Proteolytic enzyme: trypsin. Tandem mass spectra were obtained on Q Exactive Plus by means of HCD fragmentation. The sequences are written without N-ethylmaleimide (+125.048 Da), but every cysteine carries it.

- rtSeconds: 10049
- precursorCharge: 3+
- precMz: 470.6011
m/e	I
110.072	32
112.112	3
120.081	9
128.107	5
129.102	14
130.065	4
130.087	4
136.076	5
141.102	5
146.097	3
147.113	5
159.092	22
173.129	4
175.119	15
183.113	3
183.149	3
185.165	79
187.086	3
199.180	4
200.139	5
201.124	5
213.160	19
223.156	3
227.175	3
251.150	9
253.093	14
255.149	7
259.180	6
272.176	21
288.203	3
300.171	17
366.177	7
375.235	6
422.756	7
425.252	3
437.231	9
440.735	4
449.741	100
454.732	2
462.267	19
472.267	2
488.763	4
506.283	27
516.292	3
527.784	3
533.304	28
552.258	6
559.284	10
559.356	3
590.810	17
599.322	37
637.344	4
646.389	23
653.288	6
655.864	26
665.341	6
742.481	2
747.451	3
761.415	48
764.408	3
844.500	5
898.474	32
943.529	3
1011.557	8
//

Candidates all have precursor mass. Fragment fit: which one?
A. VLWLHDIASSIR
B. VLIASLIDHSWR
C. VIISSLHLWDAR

VLWLHDIASSIR, labeled A. For the b and y ions, the match counts are 15 for A, 4 for B and 4 for C.

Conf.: confident
Peak identities:
ion	m/z
imm(H)	110.072
imm(W)	159.092
int SI-CO	173.129
y1	175.119
int SI-H2O	183.113
a2	185.165
int SI	201.124
b2	213.160
int LH-CO	223.156
int LH	251.150
int HD	253.093
int LW-CO	272.176
y2	288.203
int LW	300.171
int LHD	366.177
y3	375.235
int WLH	437.231
y8-H2O^2+	440.735
y8^2+	449.741
y4	462.267
y9^2+	506.283
y5	533.304
int WLHD	552.258
y10-NH3^2+	590.810
y10^2+	599.322
y6	646.389
y11^2+	655.864
y7	761.415
b6	764.408
y8	898.474
y9	1011.557